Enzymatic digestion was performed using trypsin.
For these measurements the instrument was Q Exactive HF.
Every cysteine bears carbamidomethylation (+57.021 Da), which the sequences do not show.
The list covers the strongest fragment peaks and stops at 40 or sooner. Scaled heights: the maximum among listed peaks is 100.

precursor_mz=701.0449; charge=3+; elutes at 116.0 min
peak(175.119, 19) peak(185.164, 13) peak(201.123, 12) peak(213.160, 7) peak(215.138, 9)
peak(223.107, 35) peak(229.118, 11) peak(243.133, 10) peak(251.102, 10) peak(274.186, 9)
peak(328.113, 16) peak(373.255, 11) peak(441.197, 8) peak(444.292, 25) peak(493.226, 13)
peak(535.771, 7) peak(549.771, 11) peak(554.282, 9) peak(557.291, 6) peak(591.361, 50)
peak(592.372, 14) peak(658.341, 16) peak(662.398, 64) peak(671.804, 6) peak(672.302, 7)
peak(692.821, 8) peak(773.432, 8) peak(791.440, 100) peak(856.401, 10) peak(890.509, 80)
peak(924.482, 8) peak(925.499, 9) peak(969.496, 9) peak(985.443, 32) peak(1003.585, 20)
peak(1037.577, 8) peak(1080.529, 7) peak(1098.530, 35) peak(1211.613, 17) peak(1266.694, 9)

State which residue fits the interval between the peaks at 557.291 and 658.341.
The spacing of 101.050 matches threonine (T), whose residue mass is 101.048.

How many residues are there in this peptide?
A total of 19 residues.

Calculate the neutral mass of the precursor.
From (m/z − 1.00728) × 3 we get 2100.113 Da.

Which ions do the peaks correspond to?
ion	m/z
y1	175.12
y2	274.19
y3	373.26
y4	444.29
y5	591.36
y6	662.40
y7	791.44
y8	890.51
y9	1003.59
b2	243.13
b5	557.29
b6	658.34
b9	985.44
b9^2	493.23
b10	1098.53
b10^2	549.77
b11	1211.61
y7-18	773.43
b10-18	1080.53
a2	215.14
internal-LV-28	185.16
internal-DL-28	201.12
internal-LV	213.16
internal-DL	229.12
internal-PDD	328.11
internal-PDDL	441.20
internal-PDDLL	554.28

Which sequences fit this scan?
LEKGETPDDLLVEAFAVVR
Estimated probability: 0.99